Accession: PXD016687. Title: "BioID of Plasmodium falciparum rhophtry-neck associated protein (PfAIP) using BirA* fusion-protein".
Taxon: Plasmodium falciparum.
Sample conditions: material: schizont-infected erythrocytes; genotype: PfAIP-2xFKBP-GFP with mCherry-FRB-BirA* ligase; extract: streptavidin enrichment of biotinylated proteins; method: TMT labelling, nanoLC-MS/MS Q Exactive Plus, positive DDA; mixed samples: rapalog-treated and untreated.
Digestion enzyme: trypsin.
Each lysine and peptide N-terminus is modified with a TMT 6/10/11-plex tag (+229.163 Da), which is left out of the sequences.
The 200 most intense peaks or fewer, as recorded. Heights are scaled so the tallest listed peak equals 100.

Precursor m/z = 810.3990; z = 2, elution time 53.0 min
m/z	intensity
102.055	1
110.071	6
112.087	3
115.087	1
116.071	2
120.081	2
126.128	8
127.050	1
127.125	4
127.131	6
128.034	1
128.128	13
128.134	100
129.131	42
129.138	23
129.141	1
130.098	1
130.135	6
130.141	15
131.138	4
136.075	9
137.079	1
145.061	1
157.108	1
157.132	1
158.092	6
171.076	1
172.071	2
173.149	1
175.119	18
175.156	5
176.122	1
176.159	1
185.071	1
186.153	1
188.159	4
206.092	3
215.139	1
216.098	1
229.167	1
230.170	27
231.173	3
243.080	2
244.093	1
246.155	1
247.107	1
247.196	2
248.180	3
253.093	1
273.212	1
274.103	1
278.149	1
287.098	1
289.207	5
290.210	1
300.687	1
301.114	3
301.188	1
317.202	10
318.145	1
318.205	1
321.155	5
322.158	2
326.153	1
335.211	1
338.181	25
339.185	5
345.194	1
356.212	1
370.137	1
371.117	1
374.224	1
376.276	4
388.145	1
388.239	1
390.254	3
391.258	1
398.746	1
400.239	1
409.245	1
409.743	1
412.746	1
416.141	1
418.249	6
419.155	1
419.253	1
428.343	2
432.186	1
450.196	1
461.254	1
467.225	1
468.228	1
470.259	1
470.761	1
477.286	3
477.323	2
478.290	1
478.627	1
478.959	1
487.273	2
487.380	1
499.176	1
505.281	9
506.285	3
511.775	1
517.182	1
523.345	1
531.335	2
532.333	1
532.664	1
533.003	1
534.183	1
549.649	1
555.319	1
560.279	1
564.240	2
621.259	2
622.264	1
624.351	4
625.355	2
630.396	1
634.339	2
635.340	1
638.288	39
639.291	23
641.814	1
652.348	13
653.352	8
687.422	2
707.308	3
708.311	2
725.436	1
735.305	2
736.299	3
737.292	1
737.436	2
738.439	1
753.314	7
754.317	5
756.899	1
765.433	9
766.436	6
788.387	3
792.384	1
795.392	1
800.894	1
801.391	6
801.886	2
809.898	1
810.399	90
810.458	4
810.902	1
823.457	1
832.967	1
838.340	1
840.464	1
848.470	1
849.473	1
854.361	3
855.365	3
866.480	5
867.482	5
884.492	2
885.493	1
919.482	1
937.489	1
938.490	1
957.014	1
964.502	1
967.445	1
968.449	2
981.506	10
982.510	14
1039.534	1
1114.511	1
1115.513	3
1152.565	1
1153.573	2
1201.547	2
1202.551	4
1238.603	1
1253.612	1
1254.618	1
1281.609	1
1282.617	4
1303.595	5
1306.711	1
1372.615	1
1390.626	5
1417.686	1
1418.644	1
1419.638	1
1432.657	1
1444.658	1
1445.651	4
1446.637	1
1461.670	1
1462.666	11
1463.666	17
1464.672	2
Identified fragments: imm. E = 102.06 | imm. R-NH3 = 112.09 | imm. F = 120.08 | reporter = 126.13 | reporter = 127.13 | reporter = 127.13 | reporter = 128.13 | reporter = 128.13 | reporter = 129.13 | reporter = 129.14 | reporter = 129.14 | reporter = 130.14 | reporter = 130.14 | reporter = 131.14 | imm. Y = 136.08 | imm. Y isotope = 137.08 | y1-H2O = 157.11 | y1-NH3 = 158.09 | GN internal = 172.07 | y1 = 175.12 | y1 isotope = 176.12 | IT internal = 215.14 | NE-CO internal = 216.10 | intact tag = 230.17 | intact tag isotope = 231.17 | NE internal = 244.09 | TN(+0.98)G internal = 274.10 | N(+0.98)GN internal = 287.10 | a1 = 289.21 | a1 isotope = 290.21 | GNE internal = 301.11 | b1 = 317.20 | b1 isotope = 318.21 | y2-NH3 = 321.16 | y2-NH3 isotope = 322.16 | y2 = 338.18 | y2 isotope = 339.19 | TN(+0.98)GN internal = 388.15 | a2 = 390.25 | a2 isotope = 391.26 | b2-H2O = 400.24 | N(+0.98)GNE internal = 416.14 | b2 = 418.25 | b2 isotope = 419.25 | y3-NH3 = 450.20 | y3 = 467.23 | a3 = 477.29 | a3 isotope = 478.29 | b3-H2O = 487.27 | b3 = 505.28 | b3 isotope = 506.29 | y4-NH3 = 564.24 | y5-NH3 = 621.26 | y5-NH3 isotope = 622.26 | a4 = 624.35 | a4 isotope = 625.36 | b4-H2O = 634.34 | b4-H2O isotope = 635.34 | y5 = 638.29 | y5 isotope = 639.29 | b4 = 652.35 | b4 isotope = 653.35 | y6-H2O = 735.31 | a5 = 737.44 | a5 isotope = 738.44 | y6 = 753.31 | y6 isotope = 754.32 | b5 = 765.43 | b5 isotope = 766.44 | precursor-H2O++ = 800.89 | precursor-NH3++ = 801.39 | precursor-NH3++ isotope = 801.89 | precursor++ = 809.90 | precursor++ isotope = 810.40 | precursor++ 2nd isotope = 810.90 | b6-H2O = 848.47 | b6-H2O isotope = 849.47 | y7 = 854.36 | y7 isotope = 855.37 | b6 = 866.48 | b6 isotope = 867.48 | y8 = 967.45 | y8 isotope = 968.45 | b7 = 981.51 | b7 isotope = 982.51 | y9 = 1114.51 | y9 isotope = 1115.51 | b9 = 1152.57 | b9 isotope = 1153.57 | y10 = 1201.55 | y10 isotope = 1202.55 | a10 = 1253.61 | a10 isotope = 1254.62 | b10 = 1281.61 | b10 isotope = 1282.62
Proposed sequence: STSFITN(+0.98)GNEYR picked at isotope +1
Assignment confidence: 0.90
Modified residues: deamidation on N7
Molecular formula: C67[13C]4H108N17[15N]O25
Source protein: Allantoicase domain-containing protein (PF3D7_0729100, C0H4Q1)
Residues: 2170-2181
Observed mass: 1618.783 Da (M+1 peak)
Order not shown by the fragments: G8-N9